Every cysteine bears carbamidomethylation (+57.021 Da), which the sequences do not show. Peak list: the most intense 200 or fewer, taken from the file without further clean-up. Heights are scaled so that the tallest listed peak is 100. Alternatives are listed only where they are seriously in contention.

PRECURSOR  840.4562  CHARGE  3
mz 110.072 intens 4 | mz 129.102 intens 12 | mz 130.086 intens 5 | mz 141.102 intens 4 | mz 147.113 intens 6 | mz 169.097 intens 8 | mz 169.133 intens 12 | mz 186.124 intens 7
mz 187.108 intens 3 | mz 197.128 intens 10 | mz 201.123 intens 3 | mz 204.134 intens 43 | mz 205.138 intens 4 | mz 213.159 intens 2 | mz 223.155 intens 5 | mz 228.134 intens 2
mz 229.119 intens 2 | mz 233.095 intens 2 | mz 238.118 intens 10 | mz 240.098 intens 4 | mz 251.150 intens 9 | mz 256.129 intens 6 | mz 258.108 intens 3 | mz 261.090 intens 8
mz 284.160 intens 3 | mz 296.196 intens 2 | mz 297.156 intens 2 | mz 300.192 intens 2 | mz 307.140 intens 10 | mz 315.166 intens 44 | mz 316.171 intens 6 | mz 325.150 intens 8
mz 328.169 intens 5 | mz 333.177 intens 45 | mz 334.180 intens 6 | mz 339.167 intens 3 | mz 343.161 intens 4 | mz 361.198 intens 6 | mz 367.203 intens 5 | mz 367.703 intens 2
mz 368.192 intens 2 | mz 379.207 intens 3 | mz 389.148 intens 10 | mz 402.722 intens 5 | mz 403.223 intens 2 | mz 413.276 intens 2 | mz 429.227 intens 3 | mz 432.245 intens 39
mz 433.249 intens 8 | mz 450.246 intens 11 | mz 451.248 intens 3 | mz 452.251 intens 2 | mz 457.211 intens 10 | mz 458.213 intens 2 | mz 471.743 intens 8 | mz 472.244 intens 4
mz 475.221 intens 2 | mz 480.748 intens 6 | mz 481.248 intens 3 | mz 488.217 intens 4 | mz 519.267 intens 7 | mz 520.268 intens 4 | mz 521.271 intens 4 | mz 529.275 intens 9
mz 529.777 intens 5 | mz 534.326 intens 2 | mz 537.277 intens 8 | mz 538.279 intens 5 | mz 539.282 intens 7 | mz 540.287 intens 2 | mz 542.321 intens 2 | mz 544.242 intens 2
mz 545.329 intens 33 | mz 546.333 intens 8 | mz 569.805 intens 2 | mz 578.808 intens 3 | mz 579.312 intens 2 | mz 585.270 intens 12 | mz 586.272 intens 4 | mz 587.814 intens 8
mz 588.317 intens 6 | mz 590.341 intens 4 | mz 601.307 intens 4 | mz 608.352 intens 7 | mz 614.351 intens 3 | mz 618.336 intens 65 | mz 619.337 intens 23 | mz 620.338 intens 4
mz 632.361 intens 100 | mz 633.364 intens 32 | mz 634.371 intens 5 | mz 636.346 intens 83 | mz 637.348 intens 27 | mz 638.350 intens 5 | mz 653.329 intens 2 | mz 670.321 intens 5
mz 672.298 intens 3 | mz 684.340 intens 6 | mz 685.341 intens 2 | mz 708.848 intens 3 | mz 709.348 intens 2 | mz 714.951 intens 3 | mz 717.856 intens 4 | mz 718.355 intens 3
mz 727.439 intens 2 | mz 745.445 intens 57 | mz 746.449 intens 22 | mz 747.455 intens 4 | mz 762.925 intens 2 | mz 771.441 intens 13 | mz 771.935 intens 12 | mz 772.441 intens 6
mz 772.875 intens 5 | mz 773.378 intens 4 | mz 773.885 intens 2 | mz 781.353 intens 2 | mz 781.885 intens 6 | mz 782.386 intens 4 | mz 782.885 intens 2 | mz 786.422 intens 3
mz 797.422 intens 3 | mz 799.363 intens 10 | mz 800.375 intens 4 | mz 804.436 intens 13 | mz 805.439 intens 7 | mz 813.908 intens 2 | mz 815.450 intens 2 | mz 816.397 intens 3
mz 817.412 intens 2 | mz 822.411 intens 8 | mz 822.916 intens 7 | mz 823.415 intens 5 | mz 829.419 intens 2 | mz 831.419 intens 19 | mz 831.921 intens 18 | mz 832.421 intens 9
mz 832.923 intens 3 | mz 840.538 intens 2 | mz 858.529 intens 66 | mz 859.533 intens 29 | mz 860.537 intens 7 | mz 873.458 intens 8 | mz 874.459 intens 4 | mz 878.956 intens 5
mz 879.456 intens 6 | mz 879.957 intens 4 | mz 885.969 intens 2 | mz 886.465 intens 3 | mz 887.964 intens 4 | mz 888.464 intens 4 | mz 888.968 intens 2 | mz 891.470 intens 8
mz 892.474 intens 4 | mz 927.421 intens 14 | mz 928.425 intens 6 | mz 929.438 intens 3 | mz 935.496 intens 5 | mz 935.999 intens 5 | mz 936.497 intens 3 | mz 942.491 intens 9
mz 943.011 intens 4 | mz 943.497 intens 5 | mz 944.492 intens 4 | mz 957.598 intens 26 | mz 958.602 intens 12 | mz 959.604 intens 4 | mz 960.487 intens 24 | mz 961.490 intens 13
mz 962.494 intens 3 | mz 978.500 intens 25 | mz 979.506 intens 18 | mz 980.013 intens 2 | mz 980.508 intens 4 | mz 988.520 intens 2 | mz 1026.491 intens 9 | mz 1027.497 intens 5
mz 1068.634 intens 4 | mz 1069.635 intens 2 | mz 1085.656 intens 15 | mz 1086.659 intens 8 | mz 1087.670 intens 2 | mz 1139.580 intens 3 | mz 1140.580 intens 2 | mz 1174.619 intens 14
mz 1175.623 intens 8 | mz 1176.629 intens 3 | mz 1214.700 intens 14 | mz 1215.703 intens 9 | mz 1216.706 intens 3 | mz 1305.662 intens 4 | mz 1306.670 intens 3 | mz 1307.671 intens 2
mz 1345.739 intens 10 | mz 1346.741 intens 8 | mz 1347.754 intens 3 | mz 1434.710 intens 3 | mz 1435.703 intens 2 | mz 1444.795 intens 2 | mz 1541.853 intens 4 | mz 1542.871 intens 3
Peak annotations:
y_1	147.113
y_2	204.134
y_3	333.177
y_4	432.245
y_5	545.329
y_6	632.361
y_7	745.445
y_8	858.529
y_9	957.598
y_10	1085.656
y_11	1214.700
y_12	1345.739
y_13	1444.795
y_14	1541.853
y_14++	771.441
b_2	251.150
b_3	379.207
b_4	450.246
b_5	537.277
b_6	636.346
b_7++	367.203
b_8	804.436
b_8++	402.722
b_9	891.470
b_10	978.500
b_12	1174.619
b_12++	587.814
b_13	1305.662
b_13++	653.329
b_14	1434.710
b_14++	717.856
b_15++	781.885
b_16++	831.419
b_17++	887.964
y_1-H2O	129.102
y_1-NH3	130.086
y_2-H2O	186.124
y_2-NH3	187.108
y_3-H2O	315.166
y_6-H2O	614.351
y_7-H2O	727.439
y_10-NH3	1068.634
y_10-H2O++	534.326
y_14-NH3++	762.925
b_3-H2O	361.198
b_5-H2O	519.267
b_6-H2O	618.336
b_8-H2O	786.422
b_9-H2O	873.458
b_10-H2O	960.487
b_10-H2O++	480.748
b_11-H2O++	529.275
b_12-H2O++	578.808
b_14-H2O++	708.848
b_15-H2O++	772.875
b_16-H2O++	822.411
b_17-H2O++	878.956
b_17-NH3++	879.456
b_18-H2O++	935.496
a_2	223.155
a_6	608.352
internal PA-CO	141.102
internal PA	169.097
internal VP-CO	169.133
internal VP	197.128
internal LS	201.123
internal VL	213.159
internal QV	228.134
internal VE	229.119
internal ME-CO	233.095
internal PAS-H2O	238.118
internal EQ-H2O	240.098
internal PAS	256.129
internal EQ	258.108
internal ME	261.090
internal SVP	284.160
internal SLV	300.192
internal PVM	328.169
internal PASS	343.161
internal MEQ	389.148
internal VLLS	413.276
internal PVME	457.211
internal VMEQ	488.217
internal PASSPV	539.282
internal PVMEQ	585.270
internal PVMEQV	684.340
immonium H	110.072
y_2 M+1	205.138
y_3-H2O M+1	316.171
y_3 M+1	334.180
b_7++ M+1	367.703
b_8++ M+1	403.223
y_4 M+1	433.249
b_4 M+1	451.248
internal PVME M+1	458.213
b_10-H2O++ M+1	481.248
b_5-H2O M+1	520.268
b_11-H2O++ M+1	529.777
b_5 M+1	538.279
internal PASSPV M+1	540.287
y_5 M+1	546.333
b_12-H2O++ M+1	579.312
internal PVMEQ M+1	586.272
b_12++ M+1	588.317
b_6-H2O M+1	619.337
b_6-H2O M+2	620.338
y_6 M+1	633.364
y_6 M+2	634.371
b_6 M+1	637.348
b_6 M+2	638.350
internal PVMEQV M+1	685.341
b_14-H2O++ M+1	709.348
b_14++ M+1	718.355
y_7 M+1	746.449
y_7 M+2	747.455
b_15-H2O++ M+1	773.378
b_15-H2O++ M+2	773.885
b_15++ M+1	782.386
b_15++ M+2	782.885
b_8 M+1	805.439
b_16-H2O++ M+1	822.916
b_16-H2O++ M+2	823.415
b_16++ M+1	831.921
b_16++ M+2	832.421
b_16++ M+3	832.923
y_8 M+1	859.533
y_8 M+2	860.537
b_9-H2O M+1	874.459
b_17-NH3++ M+1	879.957
b_17++ M+1	888.464
b_17++ M+2	888.968
b_9 M+1	892.474
b_18-H2O++ M+1	935.999
b_18-H2O++ M+2	936.497
y_9 M+1	958.602
y_9 M+2	959.604
b_10-H2O M+1	961.490
b_10-H2O M+2	962.494
b_10 M+1	979.506
b_10 M+2	980.508
y_10-NH3 M+1	1069.635
y_10 M+1	1086.659
y_10 M+2	1087.670
b_12 M+1	1175.623
b_12 M+2	1176.629
y_11 M+1	1215.703
y_11 M+2	1216.706
b_13 M+1	1306.670
b_13 M+2	1307.671
y_12 M+1	1346.741
y_12 M+2	1347.754
b_14 M+1	1435.703
Best match: HIQASVPASSPVMEQVLLSLVEGK (0.99)
Formula: C111H187N29O35S; Share of listed intensity explained: 89%; Backbone bonds with an ion: 22 of 23; Precursor neutral mass: 2518.347 Da

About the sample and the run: Sample source (organism): Homo sapiens. Fragment ions were generated by HCD.